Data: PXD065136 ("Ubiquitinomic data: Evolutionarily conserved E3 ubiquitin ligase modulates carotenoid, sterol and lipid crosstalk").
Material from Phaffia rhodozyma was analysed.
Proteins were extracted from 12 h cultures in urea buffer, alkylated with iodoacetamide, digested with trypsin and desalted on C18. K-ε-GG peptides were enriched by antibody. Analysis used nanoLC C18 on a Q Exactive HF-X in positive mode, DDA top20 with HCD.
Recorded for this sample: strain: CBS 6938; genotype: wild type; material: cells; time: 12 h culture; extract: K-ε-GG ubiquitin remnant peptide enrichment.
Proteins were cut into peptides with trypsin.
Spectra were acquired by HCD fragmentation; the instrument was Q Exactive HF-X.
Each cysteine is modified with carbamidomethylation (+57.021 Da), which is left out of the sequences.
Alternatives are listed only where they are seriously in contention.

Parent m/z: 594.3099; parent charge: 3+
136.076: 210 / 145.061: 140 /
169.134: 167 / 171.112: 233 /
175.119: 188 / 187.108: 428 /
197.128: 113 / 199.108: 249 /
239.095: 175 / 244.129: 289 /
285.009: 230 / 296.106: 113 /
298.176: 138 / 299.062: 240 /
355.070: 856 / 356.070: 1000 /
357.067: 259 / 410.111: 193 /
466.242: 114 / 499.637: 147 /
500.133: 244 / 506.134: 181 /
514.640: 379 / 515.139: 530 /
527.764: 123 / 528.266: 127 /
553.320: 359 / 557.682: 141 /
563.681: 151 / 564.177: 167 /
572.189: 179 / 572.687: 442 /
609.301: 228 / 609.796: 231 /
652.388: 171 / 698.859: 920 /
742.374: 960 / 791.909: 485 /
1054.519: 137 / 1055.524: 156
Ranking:
- TPVSPISANRPPTQCR (probable)
Mods: only the fixed ones
Molecular formula: C74H125N25O24S
Monoisotopic mass: 1779.9050 Da
Precursor error: +1.6 ppm
Bond coverage: 4 of 15
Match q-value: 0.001
Protein's organism: Phaffia rhodozyma
Neutral mass: 1779.908 Da
Fragment ions:
- 175.119: y1
- 698.859: y12²⁺
- 742.374: y13²⁺
- 791.909: y14²⁺
- 199.108: b2
- 298.176: b3
- 171.112: a2